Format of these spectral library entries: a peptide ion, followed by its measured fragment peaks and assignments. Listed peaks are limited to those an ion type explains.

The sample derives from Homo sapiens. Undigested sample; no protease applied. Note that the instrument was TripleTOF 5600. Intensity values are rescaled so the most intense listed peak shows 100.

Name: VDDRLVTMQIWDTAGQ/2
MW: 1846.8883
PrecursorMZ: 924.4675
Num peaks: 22
159.091 27 immonium W
204.096 53 y(2)
275.133 14 y(3)
361.154 23 internal TMQ
385.147 21 internal WDT-H2O
403.163 17 internal WDT
486.226 13 b(4)
599.307 17 b(5)
670.388 16 a(6)
677.299 21 y(6)
698.381 46 b(6)
781.422 17 b(7)-H2O
799.437 23 b(7)
902.492 29 a(8)
930.478 33 b(8)
1030.531 38 a(9)
1058.533 52 b(9)
1143.629 100 a(10)
1171.624 92 b(10)
1329.710 17 a(11)
1357.703 55 b(11)
1472.730 66 b(12)
Probability: 0.99

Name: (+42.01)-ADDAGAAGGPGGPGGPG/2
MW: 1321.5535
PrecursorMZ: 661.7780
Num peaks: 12
173.094 45 y(2)
344.108 80 b(3)
384.190 63 y(5)
415.147 60 b(4)
472.170 94 b(5)
543.202 44 b(6)
595.283 100 y(8)
614.239 38 b(7)
671.258 26 b(8)
709.325 37 y(10)
780.362 22 y(11)
908.433 22 y(13)
Probability: 0.99

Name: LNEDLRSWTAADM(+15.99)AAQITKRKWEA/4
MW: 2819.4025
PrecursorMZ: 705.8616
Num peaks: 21
159.094 44 immonium W
228.137 88 b(2)
533.274 40 y(4)
689.372 38 y(5)
865.098 55 y(22)+++
901.470 45 y(7)-NH3
903.104 26 y(23)+++
903.442 57 y(23)+++ M+1
918.515 100 y(7)
1014.515 27 b(8)
1031.602 39 y(8)
1159.651 40 y(9)
1230.701 50 y(10)
1301.731 52 y(11)
1448.753 33 y(12)
1563.801 42 y(13)
1634.837 71 y(14)
1641.869 36 y(15)-CH4SO
1705.879 44 y(15)
2349.256 33 y(20)
2820.386 78 parent
Probability: 0.99

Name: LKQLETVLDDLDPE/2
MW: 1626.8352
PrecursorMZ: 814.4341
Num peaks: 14
101.069 11 immonium Q
245.113 100 y(2)
360.135 9 y(3)
612.367 8 b(5)
685.285 7 y(6)-H2O
713.429 9 b(6)
794.475 10 b(7)-H2O
812.491 9 b(7)
925.591 8 b(8)
1016.466 7 y(9)
1040.608 8 b(9)
1250.691 8 b(11)-H2O
1268.753 11 b(11)
1383.736 15 b(12)
Probability: 0.99